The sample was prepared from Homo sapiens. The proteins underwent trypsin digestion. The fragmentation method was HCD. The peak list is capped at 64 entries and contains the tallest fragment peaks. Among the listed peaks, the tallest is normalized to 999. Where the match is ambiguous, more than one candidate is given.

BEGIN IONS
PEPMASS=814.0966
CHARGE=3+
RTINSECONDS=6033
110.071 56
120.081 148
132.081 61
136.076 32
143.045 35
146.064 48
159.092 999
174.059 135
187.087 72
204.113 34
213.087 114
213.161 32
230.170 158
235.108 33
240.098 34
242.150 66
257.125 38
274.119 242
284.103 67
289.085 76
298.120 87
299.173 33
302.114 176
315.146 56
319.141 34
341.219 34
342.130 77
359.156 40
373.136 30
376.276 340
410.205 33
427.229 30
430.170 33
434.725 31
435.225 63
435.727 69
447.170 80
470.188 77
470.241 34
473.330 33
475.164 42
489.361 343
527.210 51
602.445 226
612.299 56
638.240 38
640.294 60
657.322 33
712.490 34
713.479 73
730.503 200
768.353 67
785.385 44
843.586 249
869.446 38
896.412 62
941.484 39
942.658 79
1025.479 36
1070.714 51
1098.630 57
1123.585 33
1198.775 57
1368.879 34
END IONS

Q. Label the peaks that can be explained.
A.
mz,ion
146.064,a(1)
159.092,imm W
174.059,b(1)
213.087,int(PD)
213.161,int(VL)
230.170,cleaved tag
242.150,int(LQ)
257.125,int(QQ)
274.119,int(DW-CO)
289.085,b(2)
299.173,int(QGL)
302.114,int(DW)
315.146,int(WQ)
341.219,int(QVL)
342.130,int(PDE)
373.136,int(DEQ)
376.276,y(1)
427.229,int(QGLQ)
430.170,int(DWQ)
447.170,a(3)
470.188,int(QPDE)
475.164,b(3)
489.361,y(2)
527.210,int(PDEQG)
602.445,y(3)
640.294,int(PDEQGL)
712.490,y(4)-H2O
713.479,y(4)-NH3
730.503,y(4)
843.586,y(5)
942.658,y(6)
1070.714,y(7)
1198.775,y(8)
1368.879,y(10)

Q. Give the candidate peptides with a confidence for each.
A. [Acetyl]-MDWQPDEQGLQQVLQLLK[TMT6plex] - 0.99

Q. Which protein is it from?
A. Transportin-2 (TNPO2, O14787), residues 1 to 18.